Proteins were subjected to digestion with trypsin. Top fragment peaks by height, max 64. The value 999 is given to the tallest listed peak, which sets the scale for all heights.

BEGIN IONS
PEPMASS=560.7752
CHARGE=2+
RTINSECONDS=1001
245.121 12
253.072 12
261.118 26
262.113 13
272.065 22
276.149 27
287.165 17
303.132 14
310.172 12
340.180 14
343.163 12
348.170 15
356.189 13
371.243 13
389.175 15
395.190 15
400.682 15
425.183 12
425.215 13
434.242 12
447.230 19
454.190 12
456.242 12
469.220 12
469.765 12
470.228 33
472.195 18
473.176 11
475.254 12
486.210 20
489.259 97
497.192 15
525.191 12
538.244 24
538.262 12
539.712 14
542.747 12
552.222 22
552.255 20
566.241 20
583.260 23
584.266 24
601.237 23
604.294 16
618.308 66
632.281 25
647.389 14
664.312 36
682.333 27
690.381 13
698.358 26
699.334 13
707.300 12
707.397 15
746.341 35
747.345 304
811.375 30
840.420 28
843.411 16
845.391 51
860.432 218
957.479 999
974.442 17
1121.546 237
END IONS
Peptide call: YPIEENVEK (confidence 99%)
Chemical formula: C50H77N11O18
Theoretical neutral mass: 1119.5448 Da
Precursor mass error: -8.0 ppm
Intensity explained: 66%
Bond coverage: 8 of 8
Specificity: one end was not made by the enzyme
Order taken from the database: none
Fragment assignments:
  261.118 b2
  276.149 y2
  356.189 b3-H2O
  489.259 y4
  552.255 precursor-NH3++
  604.294 a5
  618.308 y5
  632.281 b5
  682.333 int PIEENV
  746.341 b6
  747.345 y6
  843.411 y7-NH3
  845.391 b7
  860.432 y7
  957.479 y8
  974.442 b8